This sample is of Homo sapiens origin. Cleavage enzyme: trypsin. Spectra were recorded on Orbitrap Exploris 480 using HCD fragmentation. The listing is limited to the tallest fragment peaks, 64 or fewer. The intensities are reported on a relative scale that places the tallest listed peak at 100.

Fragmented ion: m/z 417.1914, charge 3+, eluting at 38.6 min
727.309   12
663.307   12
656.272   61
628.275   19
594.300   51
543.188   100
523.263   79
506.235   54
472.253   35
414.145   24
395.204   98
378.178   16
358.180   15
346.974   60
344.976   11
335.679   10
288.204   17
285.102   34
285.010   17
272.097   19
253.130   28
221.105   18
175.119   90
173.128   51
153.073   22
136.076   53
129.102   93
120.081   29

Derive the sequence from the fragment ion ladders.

Charge 3+ and m/z 417.1914 put the neutral mass of the precursor at 1248.552 Da.

With water plus a proton (19.018) as the starting point, the y ladder from the C-terminus reads:
y1 175.119: +156.101 = R
y3 395.204: +220.085 = tentatively G + Y, order unknown
y4 523.263: +128.059 = Q
y5 594.300: +71.037 = A
Final y -> MH+: 655.26 = an unassigned stretch

b series, read from the N-terminus, beginning at a proton (1.007):
b2 285.102: +284.095 = tentatively H + M(+15.99), order unknown
b3 414.145: +129.043 = E
b4 543.188: +129.043 = E
b5 656.272: +113.084 = L/I
b6 727.309: +71.037 = A

From these steps alone: <gap 284.095>EELAQ<gap 220.085>R. Read L as L or I.

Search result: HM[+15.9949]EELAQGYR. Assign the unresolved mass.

284.095 = HM[+15.9949] (calculated 284.094)
220.085 = GY (calculated 220.085)
The peptide's calculated mass is 1248.556 Da.

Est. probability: 99%
Marked peaks: imm Y = 136.076, y1 = 175.119, b2-CH4SO = 221.105, b4++ = 272.097, b2 = 285.102, y3-NH3 = 378.178, y3 = 395.204, b3 = 414.145, y4-NH3 = 506.235, y4 = 523.263, b4 = 543.188, y5 = 594.300, a5 = 628.275, b5 = 656.272, b6-CH4SO = 663.307, b6 = 727.309